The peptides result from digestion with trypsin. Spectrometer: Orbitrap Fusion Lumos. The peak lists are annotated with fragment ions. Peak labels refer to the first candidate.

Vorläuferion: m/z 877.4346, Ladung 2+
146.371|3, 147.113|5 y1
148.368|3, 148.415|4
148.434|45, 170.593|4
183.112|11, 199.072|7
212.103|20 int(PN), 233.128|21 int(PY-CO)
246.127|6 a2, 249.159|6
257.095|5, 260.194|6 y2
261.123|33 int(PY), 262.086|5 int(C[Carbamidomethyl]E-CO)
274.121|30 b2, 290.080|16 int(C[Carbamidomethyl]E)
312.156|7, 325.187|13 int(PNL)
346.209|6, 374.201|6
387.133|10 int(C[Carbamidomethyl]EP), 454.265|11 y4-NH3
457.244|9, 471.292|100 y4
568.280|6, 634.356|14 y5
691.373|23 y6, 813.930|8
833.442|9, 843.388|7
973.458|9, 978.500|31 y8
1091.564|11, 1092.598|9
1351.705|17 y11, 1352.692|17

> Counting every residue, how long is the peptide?
The peptide has 14 residues.

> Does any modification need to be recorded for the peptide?
Yes, carbamidomethylation on C2.

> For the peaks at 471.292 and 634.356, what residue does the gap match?
The observed gap, 163.064, agrees with the residue mass of tyrosine (Y), 163.063.

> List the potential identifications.
IC[Carbamidomethyl]EPYITWGYPNLK - 99%